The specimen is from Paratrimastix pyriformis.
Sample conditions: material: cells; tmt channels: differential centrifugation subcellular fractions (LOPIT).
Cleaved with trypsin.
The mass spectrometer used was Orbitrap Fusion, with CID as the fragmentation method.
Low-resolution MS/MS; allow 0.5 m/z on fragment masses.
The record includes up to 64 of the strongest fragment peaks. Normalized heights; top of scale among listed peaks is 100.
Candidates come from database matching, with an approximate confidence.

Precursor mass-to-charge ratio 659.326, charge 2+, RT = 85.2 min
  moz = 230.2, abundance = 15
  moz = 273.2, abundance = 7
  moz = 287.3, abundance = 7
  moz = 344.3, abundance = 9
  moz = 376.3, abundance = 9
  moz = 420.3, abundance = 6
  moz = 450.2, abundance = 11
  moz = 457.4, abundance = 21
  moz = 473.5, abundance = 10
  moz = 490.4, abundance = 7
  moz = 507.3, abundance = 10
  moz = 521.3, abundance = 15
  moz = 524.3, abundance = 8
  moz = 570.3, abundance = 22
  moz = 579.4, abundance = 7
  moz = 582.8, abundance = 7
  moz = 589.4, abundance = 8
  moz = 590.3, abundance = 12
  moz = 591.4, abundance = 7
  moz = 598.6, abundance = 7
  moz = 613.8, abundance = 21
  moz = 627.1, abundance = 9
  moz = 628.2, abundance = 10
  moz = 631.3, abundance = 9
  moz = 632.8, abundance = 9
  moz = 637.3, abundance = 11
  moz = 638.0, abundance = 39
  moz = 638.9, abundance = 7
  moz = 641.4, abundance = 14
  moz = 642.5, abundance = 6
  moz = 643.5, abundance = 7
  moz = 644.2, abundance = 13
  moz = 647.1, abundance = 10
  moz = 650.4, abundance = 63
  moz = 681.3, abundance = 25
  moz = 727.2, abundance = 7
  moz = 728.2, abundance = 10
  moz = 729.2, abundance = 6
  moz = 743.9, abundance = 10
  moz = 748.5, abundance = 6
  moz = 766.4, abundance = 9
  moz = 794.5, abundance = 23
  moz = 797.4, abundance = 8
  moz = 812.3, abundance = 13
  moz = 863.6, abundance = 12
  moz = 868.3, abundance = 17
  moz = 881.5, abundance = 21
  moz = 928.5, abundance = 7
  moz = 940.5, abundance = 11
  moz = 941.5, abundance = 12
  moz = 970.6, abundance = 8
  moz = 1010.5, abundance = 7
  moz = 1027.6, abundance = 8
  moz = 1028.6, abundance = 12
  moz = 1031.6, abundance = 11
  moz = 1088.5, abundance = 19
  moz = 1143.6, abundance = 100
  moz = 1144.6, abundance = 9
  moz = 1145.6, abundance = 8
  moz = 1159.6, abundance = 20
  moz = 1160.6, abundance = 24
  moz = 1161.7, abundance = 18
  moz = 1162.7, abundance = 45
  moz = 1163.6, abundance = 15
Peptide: [TMT6plex]-GYAC[Carbamidomethyl]ISFDR
Assignment confidence: 99%
Elemental formula: C55[13C]4H89N14[15N]O17S
Calculated monoisotopic mass: 1316.6386 Da
Intensity explained: 41%
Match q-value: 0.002
From protein: dihydropyrimidine dehydrogenase (NADP(+)) (PAPYR_2780, A0ABQ8UP25)
Location: 1007-1015
Taxon: Paratrimastix pyriformis
Cleavage: one end was not made by the enzyme
Order not shown by the fragments: none
Peak identities: 524.3 -> y4; 637.3 -> y5; 797.4 -> y6; 868.3 -> y7; 1031.6 -> y8; 287.3 -> b1; 450.2 -> b2; 521.3 -> b3; 681.3 -> b4; 794.5 -> b5; 881.5 -> b6; 1028.6 -> b7; 1143.6 -> b8; 273.2 -> y2-NH3; 420.3 -> y3-NH3; 863.6 -> b6-H2O; 1010.5 -> b7-H2O; 507.3 -> y4-NH3 or y8-H2O++; 650.4 -> parent-H2O++; 1144.6 -> b8 M+1